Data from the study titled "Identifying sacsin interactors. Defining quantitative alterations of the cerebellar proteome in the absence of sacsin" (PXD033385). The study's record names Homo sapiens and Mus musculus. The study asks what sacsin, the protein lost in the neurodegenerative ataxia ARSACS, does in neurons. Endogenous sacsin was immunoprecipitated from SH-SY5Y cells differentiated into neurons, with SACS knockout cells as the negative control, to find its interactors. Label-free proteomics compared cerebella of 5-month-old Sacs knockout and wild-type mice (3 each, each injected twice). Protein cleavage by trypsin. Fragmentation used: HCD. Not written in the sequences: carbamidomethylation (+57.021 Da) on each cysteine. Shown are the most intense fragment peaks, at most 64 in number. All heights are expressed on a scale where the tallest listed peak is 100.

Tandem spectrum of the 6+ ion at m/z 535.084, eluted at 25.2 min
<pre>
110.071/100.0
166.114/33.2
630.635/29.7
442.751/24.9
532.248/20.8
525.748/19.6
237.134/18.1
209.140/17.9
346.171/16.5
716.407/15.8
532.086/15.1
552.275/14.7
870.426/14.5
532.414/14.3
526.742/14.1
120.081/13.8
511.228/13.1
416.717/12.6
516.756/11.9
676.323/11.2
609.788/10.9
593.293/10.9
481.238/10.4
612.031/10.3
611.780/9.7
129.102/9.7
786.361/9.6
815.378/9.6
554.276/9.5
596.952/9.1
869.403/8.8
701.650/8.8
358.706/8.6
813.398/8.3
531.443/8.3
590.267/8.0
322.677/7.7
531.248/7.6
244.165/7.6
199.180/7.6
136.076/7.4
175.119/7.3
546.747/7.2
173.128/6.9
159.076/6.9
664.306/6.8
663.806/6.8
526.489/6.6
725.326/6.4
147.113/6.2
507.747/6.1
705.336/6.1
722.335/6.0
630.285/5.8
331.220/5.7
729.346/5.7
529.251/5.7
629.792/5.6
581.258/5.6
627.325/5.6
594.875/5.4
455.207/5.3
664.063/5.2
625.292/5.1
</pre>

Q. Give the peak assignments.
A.
ion	m/z
H immonium	110.071
internal AS	159.076
y2^2+	166.114
y1	175.119
a2	209.140
b2	237.134
y5^2+	322.677
y2	331.220
b6^2+	346.171
y7^2+	416.717
b4	455.207
y8^2+	481.238
y9-18^2+	507.747
b10^2+	511.228
y9^2+	516.756
parent-18^6+	532.086
parent-17^6+	532.248
parent-17^6+ isotope	532.414
b11^2+	546.747
y10^2+	552.275
b5	554.276
b12-18^2+	581.258
b12^2+	590.267
y16^3+	596.952
y11^2+	609.788
y5-17	627.325
b18^3+	630.285
y17^3+	630.635
y18^3+	676.323
b20^3+	701.650
y19^3+	705.336
b21^3+	725.326
y22^3+	786.361
y23^3+	815.378

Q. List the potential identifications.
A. HVMSVHASGDASHTARDEVDAAESTPTDRR, almost certain, 99%

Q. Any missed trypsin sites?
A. Uncut after R16 and R29; total 2.

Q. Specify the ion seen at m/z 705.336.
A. m/z 705.336 is y19^3+: the last 19 residues (SHTARDEVDAAESTPTDRR), charge 3+.